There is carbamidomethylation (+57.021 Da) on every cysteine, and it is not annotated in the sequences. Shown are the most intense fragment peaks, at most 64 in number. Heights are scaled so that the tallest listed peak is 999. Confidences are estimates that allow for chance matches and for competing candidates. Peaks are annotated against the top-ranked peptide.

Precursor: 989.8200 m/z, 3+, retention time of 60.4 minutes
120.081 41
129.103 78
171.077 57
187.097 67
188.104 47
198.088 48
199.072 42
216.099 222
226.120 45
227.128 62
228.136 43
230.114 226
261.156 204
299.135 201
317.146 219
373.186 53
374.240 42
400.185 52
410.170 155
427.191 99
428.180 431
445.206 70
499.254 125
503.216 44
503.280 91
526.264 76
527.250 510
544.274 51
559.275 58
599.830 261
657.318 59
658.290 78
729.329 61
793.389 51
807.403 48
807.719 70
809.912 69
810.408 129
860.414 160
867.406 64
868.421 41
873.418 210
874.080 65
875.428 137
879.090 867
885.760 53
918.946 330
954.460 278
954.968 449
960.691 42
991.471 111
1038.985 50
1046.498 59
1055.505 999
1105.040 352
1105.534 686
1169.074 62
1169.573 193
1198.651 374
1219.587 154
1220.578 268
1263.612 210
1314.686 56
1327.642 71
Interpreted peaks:
m/z 120.081: immonium F
m/z 129.103: y1-H2O
m/z 230.114: internal-AAS
m/z 261.156: y2
m/z 299.135: internal-QST-H2O
m/z 317.146: internal-QST
m/z 374.240: y3
m/z 445.206: internal-QSTQ
m/z 503.280: y4
m/z 599.830: y10(2+)
m/z 809.912: y14(2+)
m/z 810.408: y14(2+) M+1
m/z 860.414: y7
m/z 875.428: y15(2+)
m/z 918.946: y16(2+)
m/z 954.460: y17(2+)
m/z 954.968: y17(2+) M+1
m/z 1046.498: y19-H2O(2+)
m/z 1055.505: y19(2+)
m/z 1105.040: y20(2+)
m/z 1105.534: y20(2+) M+1
m/z 1169.074: y21(2+)
m/z 1198.651: y10
m/z 1219.587: y22(2+)
Peptide: [+42.0106]-SGKQSTQVMAASMSAFDPLKNQDEINK
Confidence in the match: 0.55
Runners-up: SGK[+42.0106]QSTQVMAASMSAFDPLKNQDEINK - 0.35
The peaks do not settle the modification site.
Organism: Homo sapiens
Neutral mass: 2966.438 Da

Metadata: Biological source: Homo sapiens. Fragmentation by HCD.